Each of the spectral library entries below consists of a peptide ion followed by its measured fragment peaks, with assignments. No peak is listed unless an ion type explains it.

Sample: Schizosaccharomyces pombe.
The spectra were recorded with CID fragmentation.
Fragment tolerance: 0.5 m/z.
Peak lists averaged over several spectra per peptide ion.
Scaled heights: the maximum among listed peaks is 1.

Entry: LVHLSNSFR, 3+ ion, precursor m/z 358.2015
175.20=0.03 y1 / 213.20=0.04 b2 /
322.20=0.23 y2 / 332.90=0.09 b6^2 /
350.20=0.11 b3 / 351.40=0.03 b3 isotope /
352.30=1.00 prec-18^3 / 409.20=0.32 y3 /
410.30=0.05 y3 isotope / 430.90=0.17 y7^2 /
463.30=0.06 b4 / 471.70=0.35 y8-18^2 or y8-17^2 /
480.50=0.29 y8^2 / 523.20=0.12 y4 /
524.30=0.04 y4 isotope / 550.30=0.05 b5 /
551.30=0.02 b5 isotope / 664.40=0.03 b6
Probability: 0.99

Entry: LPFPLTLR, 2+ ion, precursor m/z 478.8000
183.20=0.06 a2 / 211.20=0.08 b2 /
300.30=0.12 y5^2 / 358.30=0.17 b3 /
359.40=0.01 b3 isotope / 373.90=0.56 y6^2 /
389.40=0.04 y3 / 422.40=0.61 y7^2 /
469.70=0.04 prec-18^2 / 502.30=0.10 y4 /
503.40=0.01 y4 isotope / 599.40=1.00 y5 /
600.40=0.19 y5 isotope / 746.50=0.48 y6 /
747.60=0.15 y6 isotope / 843.50=0.05 y7 /
844.50=0.02 y7 isotope
Probability: 0.99

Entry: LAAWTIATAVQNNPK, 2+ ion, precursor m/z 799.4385
244.20=0.07 y2 / 358.30=0.18 y3 /
442.10=0.10 b4 / 472.30=0.29 y4 /
525.20=0.12 b5-18 / 600.30=0.59 y5 /
601.40=0.14 y5 isotope / 628.30=0.07 a6 /
638.40=0.32 b6-18 / 639.60=0.07 b6-18 isotope /
656.10=0.25 b6 / 657.10=0.11 b6 isotope /
699.30=1.00 y6 / 700.40=0.17 y6 isotope /
709.30=0.29 b7-18 / 710.40=0.10 b7-18 isotope /
727.50=0.21 b7 / 770.30=0.60 y7 /
771.30=0.12 y7 isotope / 828.20=0.09 b8 /
871.40=0.77 y8 / 872.30=0.14 y8 isotope /
881.30=0.43 b9-18 / 899.20=0.31 b9 /
900.20=0.07 b9 isotope / 925.40=0.15 y9-17 /
942.40=0.84 y9 / 943.40=0.16 y9 isotope /
980.50=0.26 b10-18 / 998.40=0.29 b10 /
1055.60=0.20 y10 / 1056.50=0.09 y10 isotope /
1126.40=0.15 b11 / 1127.30=0.11 b11 isotope /
1138.50=0.09 y11-18 / 1156.60=0.28 y11 /
1222.50=0.08 b12-18 / 1240.40=0.22 b12 /
1241.30=0.11 b12 isotope / 1354.60=0.28 b13 /
1355.70=0.12 b13 isotope
Probability: 0.99

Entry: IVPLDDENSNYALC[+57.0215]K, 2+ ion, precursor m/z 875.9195
491.30=0.02 y4 / 769.80=1.00 y13^2 /
1213.50=0.02 y10 / 1328.50=0.02 y11 /
1331.50=0.01 b12 / 1444.60=0.01 b13 /
1538.60=0.03 y13 / 1539.40=0.01 y13 isotope
Probability: 0.99

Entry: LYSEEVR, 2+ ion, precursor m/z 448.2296
136.10=0.02 immonium Y / 249.20=0.15 a2 /
274.20=0.03 y2 / 277.20=0.16 b2 /
403.20=0.03 y3 / 439.20=1.00 prec-18^2 /
532.40=0.03 y4 / 601.40=0.04 y5-18 /
619.20=0.61 y5 / 620.30=0.04 y5 isotope /
782.40=0.03 y6
Probability: 0.99

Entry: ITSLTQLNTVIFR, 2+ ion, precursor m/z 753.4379
284.20=0.07 b3-18 / 322.30=0.41 y2 /
397.30=0.09 b4-18 / 415.30=0.05 b4 /
435.30=1.00 y3 / 436.40=0.05 y3 isotope /
498.30=0.10 b5-18 / 534.30=0.35 y4 /
546.40=0.07 y9^2 / 626.30=0.17 b6-18 /
635.40=0.29 y5 / 644.30=0.20 b6 /
646.40=0.15 y11^2 / 697.00=0.07 y12^2 /
732.40=0.33 y6-17 / 739.50=0.20 b7-18 /
744.40=0.81 prec-18^2 / 853.50=0.06 b8-18 /
862.50=0.82 y7 / 863.50=0.09 y7 isotope /
871.50=0.10 b8 / 954.50=0.10 b9-18 /
972.50=0.16 b9 / 990.60=0.67 y8 /
991.60=0.08 y8 isotope / 1053.50=0.37 b10-18 /
1071.50=0.39 b10 / 1072.60=0.07 b10 isotope /
1074.60=0.08 y9-17 / 1091.60=0.80 y9 /
1092.60=0.09 y9 isotope / 1166.60=0.24 b11-18 /
1184.60=0.25 b11 / 1185.50=0.05 b11 isotope /
1204.70=0.09 y10 / 1291.60=0.20 y11 /
1313.70=0.11 b12-18 / 1314.60=0.05 b12-18 isotope /
1331.60=0.13 b12
Probability: 0.99